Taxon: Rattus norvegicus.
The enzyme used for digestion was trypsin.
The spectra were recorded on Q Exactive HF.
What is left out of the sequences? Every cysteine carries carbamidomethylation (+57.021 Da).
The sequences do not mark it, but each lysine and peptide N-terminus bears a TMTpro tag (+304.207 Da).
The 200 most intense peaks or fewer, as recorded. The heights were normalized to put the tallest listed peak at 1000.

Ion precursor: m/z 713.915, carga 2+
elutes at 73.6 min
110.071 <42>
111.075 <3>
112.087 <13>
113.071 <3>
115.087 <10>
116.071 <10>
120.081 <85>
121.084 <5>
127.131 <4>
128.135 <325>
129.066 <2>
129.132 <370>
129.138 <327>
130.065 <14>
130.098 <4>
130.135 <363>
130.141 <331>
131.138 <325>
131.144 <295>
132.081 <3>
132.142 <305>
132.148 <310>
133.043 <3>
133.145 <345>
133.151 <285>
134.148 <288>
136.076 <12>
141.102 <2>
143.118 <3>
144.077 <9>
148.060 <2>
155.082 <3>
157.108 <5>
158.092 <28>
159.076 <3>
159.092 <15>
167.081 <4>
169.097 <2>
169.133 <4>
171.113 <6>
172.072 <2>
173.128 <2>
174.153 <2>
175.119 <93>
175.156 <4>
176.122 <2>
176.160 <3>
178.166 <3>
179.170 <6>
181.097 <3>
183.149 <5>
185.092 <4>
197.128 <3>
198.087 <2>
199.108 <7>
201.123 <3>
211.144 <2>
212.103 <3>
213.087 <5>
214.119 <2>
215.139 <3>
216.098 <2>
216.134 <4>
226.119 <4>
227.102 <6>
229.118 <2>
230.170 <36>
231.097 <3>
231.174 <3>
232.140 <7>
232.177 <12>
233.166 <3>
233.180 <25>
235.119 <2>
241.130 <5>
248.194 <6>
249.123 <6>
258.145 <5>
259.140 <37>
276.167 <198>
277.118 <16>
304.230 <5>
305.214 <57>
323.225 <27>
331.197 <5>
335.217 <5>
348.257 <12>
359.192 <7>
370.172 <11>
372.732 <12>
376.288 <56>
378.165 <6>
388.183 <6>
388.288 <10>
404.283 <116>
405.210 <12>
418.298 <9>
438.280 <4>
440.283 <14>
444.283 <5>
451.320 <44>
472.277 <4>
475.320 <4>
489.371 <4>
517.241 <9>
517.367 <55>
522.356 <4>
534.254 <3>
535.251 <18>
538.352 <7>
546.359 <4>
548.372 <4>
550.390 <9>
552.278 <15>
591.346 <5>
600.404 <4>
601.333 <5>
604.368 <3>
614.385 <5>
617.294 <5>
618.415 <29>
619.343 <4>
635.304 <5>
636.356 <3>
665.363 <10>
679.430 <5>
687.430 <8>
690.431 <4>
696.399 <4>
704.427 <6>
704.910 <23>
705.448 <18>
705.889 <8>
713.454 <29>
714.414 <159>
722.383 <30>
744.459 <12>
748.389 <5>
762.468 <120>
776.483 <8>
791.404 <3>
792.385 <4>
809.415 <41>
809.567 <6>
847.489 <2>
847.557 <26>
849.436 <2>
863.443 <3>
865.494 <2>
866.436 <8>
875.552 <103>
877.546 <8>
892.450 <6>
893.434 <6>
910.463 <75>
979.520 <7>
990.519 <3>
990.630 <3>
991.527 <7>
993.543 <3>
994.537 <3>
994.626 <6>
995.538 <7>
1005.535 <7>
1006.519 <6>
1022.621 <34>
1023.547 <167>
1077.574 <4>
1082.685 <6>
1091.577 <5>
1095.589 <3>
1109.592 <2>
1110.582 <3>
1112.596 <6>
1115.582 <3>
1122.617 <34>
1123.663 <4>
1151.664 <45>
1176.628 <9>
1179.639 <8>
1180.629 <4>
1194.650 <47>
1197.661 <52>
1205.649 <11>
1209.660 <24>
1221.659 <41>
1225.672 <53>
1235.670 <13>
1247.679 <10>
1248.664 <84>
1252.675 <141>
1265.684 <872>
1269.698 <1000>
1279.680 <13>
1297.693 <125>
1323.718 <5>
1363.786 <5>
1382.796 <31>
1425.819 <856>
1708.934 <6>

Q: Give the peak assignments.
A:
175.12,y(1)
276.17,y(2)
405.21,y(3)
552.28,y(4)
665.36,y(5)
722.38,y(6)
809.42,y(7)
910.46,y(8)
1023.55,y(9)
404.28,b(1)
517.37,b(2)
618.42,b(3)
705.45,b(4)
762.47,b(5)
875.55,b(6)
1022.62,b(7)
1151.66,b(8)
157.11,y(1)-H2O
158.09,y(1)-NH3
259.14,y(2)-NH3
388.18,y(3)-NH3
535.25,y(4)-NH3
791.40,y(7)-H2O
792.39,y(7)-NH3
892.45,y(8)-H2O
893.43,y(8)-NH3
1005.54,y(9)-H2O
1006.52,y(9)-NH3
600.40,b(3)-H2O
687.43,b(4)-H2O
744.46,b(5)-H2O
376.29,a(1)
489.37,a(2)
847.56,a(6)
994.63,a(7)
1123.66,a(8)
704.91,precursor-H2O^2+
258.15,int. SGI
359.19,int. LTSG
378.17,int. FET
112.09,Imm-R-NH3
120.08,Imm-F
305.21,tag ion
127.13,reporter ion
128.14,reporter ion
129.13,reporter ion
129.14,reporter ion
130.14,reporter ion
130.14,reporter ion
131.14,reporter ion
131.14,reporter ion
132.14,reporter ion
132.15,reporter ion
133.15,reporter ion
133.15,reporter ion
134.15,reporter ion
121.08,Imm-F M+1
176.12,y(1) M+1

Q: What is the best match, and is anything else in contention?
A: VLTSGIFETR, 99%